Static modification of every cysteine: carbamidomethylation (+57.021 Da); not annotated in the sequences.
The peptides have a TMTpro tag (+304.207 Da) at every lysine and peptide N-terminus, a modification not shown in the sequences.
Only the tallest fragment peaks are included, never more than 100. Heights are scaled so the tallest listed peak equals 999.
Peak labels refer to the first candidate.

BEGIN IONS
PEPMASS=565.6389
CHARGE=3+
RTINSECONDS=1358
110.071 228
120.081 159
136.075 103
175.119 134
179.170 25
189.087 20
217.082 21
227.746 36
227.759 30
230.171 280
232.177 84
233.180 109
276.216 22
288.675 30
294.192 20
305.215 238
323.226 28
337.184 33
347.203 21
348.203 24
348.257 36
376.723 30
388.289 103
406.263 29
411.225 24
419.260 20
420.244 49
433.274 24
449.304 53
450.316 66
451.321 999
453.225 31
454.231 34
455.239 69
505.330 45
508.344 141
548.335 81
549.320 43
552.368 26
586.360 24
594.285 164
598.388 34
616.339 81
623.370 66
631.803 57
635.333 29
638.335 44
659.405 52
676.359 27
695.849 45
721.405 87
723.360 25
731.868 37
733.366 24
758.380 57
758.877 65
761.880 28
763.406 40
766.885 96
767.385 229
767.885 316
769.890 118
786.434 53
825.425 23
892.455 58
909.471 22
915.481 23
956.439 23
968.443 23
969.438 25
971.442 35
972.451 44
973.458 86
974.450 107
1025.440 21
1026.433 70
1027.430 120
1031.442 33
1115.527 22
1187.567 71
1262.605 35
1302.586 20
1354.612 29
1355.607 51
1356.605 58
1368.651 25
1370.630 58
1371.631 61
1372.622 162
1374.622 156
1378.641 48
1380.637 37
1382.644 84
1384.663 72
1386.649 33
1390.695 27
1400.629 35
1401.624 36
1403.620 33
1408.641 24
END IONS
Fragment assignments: y1 +K (451.321); y2 +G (508.344); y3 +D (623.370); y4 +Y (786.434); y5 +E (915.481); y8(2+) +RGF (638.335); b1 +D (420.244); b2(2+) +R (288.675); b5 +GFE (909.471); b5(2+) (455.239); b7 +YD (1187.567); b7(2+) (594.285); b3-NH3 (616.339); b4-NH3 (763.406); b5-NH3 (892.455); imm(F) (120.081); imm(Y) (136.075); cleaved tag (305.215)
Possible sequences:
* DRGFEYDGK (confidence 99%)
Formula: C63[13C]14H117N15[15N]4O23
Calculated monoisotopic mass: 1693.8921 Da
Precursor error: +1.6 ppm
Share of listed intensity explained: 33%
Cleavages seen: 7 of 8
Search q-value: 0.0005
Source protein: Neurolysin, mitochondrial (NLN, Q9BYT8)
Neutral mass: 1693.895 Da
Stretches of unproven order: G3-F4

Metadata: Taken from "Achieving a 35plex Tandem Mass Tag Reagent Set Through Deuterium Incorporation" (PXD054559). Sample from Homo sapiens. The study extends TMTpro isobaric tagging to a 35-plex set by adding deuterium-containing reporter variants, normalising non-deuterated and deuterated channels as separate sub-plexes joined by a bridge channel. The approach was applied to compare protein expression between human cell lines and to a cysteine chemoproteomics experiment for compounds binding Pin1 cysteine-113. Sample details: material: cells. The peptides result from digestion with trypsin. Ion dissociation was performed by HCD.